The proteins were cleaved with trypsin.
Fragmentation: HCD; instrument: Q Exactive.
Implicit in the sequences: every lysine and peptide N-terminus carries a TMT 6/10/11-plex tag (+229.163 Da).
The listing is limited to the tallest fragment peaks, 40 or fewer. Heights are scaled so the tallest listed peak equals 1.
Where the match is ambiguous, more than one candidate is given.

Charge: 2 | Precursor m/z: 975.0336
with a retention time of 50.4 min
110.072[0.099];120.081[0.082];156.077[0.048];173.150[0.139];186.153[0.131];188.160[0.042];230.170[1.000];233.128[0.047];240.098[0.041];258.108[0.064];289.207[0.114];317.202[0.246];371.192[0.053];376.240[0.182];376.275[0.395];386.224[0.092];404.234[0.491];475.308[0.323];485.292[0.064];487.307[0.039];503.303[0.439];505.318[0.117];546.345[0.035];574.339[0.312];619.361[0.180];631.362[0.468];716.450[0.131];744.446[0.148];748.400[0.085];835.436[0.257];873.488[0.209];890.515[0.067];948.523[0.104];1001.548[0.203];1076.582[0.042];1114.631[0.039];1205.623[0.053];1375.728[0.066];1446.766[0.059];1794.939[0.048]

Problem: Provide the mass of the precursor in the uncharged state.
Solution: Take the m/z, subtract 1.00728, multiply what remains by 2, and you get 1948.053 Da.

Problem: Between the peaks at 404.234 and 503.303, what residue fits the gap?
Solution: Difference 99.069, in line with valine (V) (residue mass 99.068).

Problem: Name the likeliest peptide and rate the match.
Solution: SSVAGLEQISENEK, almost certain

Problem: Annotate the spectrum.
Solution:
230.170  intact tag
404.234  b2
631.362  b5
503.303  b3
376.275  y1
475.308  a3
574.339  b4
835.436  y5
317.202  b1
873.488  b7
1001.548  b8
376.240  a2
619.361  y3
744.446  b6
716.450  a6
505.318  y2
289.207  a1
948.523  y6
386.224  b2-H2O
748.400  y4
1375.728  y10
258.108  int(EQ)
485.292  b3-H2O
1446.766  y11
371.192  int(LEQ)
1205.623  y8
1076.582  y7
240.098  int(EQ-H2O)
487.307  y2-H2O
1114.631  b9
546.345  a4

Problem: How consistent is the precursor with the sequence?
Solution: Referenced to the computed m/z of 975.0332, the error is +0.4 ppm.

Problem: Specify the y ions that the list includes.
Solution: y1, y2, y3, y4, y5, y6, y7, y8, y10 and y11.

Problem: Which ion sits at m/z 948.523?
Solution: The peak at m/z 948.523 belongs to y6, i.e. the last 6 residues (ISENEK), charge 1+.

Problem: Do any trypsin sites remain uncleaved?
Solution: Missed sites: 0.